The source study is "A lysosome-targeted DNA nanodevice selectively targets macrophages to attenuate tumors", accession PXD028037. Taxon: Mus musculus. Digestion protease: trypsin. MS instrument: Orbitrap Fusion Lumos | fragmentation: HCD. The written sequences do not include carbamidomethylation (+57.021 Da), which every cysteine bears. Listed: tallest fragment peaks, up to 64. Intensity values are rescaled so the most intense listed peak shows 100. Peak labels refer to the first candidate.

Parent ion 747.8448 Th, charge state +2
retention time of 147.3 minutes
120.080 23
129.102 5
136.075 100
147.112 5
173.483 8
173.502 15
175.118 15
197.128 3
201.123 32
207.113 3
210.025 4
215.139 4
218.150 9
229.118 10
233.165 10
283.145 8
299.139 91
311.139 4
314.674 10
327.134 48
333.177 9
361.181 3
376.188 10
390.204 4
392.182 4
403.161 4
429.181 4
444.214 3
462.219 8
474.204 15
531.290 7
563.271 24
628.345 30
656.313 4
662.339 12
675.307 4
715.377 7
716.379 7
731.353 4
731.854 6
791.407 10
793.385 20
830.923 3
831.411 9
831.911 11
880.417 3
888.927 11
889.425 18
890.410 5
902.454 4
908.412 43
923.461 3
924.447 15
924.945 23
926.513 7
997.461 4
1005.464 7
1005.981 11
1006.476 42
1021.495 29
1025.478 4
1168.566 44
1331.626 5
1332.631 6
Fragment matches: 120.080 [imm F]; 129.102 [y(1)-H2O]; 136.075 [imm Y]; 147.112 [y(1)]; 201.123 [y(2)-NH3]; 218.150 [y(2)]; 229.118 [internal LD]; 283.145 [internal YF-CO]; 299.139 [a(2)]; 311.139 [internal YF]; 327.134 [b(2)]; 333.177 [y(3)]; 376.188 [internal FLD]; 444.214 [y(4)-H2O]; 462.219 [y(4)]; 474.204 [b(3)]; 563.271 [y(5)]; 662.339 [y(6)]; 793.385 [y(7)]; 890.410 [y(8)-H2O]; 908.412 [y(8)]; 1021.495 [y(9)]; 1168.566 [y(10)]; 1331.626 [y(11)]; 1332.631 [y(11) iso1]
Peptide matches: {"YYFLDMVTEDAK": "confident, 99%"}
Modifications: none
Calculated mass: 1493.6748 Da
Mass error: +0.1 ppm
Matched intensity: 62%
Bonds covered: 11 of 11